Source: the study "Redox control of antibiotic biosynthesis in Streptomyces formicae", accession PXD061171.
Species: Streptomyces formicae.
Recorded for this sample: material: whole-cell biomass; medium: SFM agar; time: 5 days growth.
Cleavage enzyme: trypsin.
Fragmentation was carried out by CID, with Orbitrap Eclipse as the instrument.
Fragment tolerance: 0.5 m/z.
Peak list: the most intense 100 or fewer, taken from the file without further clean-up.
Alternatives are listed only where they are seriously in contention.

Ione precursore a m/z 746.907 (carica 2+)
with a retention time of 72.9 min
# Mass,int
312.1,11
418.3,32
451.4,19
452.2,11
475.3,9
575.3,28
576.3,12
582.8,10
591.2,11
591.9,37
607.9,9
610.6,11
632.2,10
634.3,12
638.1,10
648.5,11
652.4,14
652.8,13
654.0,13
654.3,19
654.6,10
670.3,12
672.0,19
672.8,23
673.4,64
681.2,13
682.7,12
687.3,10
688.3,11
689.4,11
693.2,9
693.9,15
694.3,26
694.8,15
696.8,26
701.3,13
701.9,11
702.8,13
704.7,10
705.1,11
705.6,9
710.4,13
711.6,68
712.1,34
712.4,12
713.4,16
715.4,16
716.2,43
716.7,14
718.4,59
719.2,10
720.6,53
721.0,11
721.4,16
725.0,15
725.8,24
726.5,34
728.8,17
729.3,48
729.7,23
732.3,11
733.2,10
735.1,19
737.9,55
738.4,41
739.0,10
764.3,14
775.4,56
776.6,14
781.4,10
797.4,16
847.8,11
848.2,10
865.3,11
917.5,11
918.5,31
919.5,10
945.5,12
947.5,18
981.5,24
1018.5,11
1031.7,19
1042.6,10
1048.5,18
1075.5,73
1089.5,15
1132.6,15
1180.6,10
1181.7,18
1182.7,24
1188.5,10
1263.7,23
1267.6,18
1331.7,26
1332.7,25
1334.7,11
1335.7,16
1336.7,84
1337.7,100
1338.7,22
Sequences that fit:
- [TMTpro]-IGAGDAELTWR: 99%
Modifications: a TMTpro tag on the N-terminus; Chemical formula: C60[13C]7H106N16[15N]2O20; Theoretical neutral mass: 1491.8006 Da; Intensity explained: 21%; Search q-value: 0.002; Precursor neutral mass: 1491.799 Da; Order not shown by the fragments: G4-D5, A6-E7, W10-R11
Fragment annotation:
575.3 y4
775.4 y6
947.5 y8
1018.5 y9
1075.5 y10
418.3 b1
475.3 b2
718.4 b5
918.5 b7
1031.7 b8
1132.6 b9
687.3 y5-NH3
737.9 precursor-H2O++
576.3 y4 isotope
776.6 y6 isotope
919.5 b7 isotope